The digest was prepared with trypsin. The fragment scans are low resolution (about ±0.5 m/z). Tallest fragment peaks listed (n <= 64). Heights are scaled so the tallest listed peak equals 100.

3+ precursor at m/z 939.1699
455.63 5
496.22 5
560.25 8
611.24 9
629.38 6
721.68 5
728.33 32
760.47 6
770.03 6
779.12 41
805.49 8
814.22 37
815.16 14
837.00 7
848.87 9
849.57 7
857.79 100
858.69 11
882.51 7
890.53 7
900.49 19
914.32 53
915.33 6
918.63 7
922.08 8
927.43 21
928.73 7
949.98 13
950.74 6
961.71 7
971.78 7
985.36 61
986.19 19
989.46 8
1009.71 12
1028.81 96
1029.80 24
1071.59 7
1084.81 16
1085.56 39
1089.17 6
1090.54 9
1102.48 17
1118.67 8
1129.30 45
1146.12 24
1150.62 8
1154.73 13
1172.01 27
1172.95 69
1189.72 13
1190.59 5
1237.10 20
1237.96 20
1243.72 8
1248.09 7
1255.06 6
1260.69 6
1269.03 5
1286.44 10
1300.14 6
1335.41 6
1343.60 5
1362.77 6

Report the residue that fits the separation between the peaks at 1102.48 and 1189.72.
The observed gap, 87.24, agrees with the residue mass of serine (S), 87.03.

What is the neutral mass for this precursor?
A neutral mass of 2814.488 Da follows from (m/z − 1.00728) × 3.

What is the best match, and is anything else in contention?
EDVESSLSAAISATPVLSKPSITNLSAK
Certainty: firm

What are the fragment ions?
| m/z | ion |
|---|---|
| 560.25 | b5 |
| 629.38 | b6-H2O |
| 728.33 | y14^2 |
| 760.47 | b7 |
| 814.22 | y16^2 |
| 857.79 | y17^2 |
| 900.49 | b9-H2O |
| 914.32 | y18^2 |
| 918.63 | b9 |
| 949.98 | y19^2 |
| 985.36 | y20^2 |
| 989.46 | b10 |
| 1028.81 | y21^2 |
| 1085.56 | y22^2 |
| 1102.48 | b11 |
| 1189.72 | b12 |
| 1190.59 | b12 M+1 |
| 1237.10 | y25^2 |
| 1260.69 | b13 |
| 1286.44 | y26^2 |
| 1300.14 | b26^2 |

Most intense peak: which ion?
m/z 857.79: y17^2, the last 17 residues (SATPVLSKPSITNLSAK), charge 2+.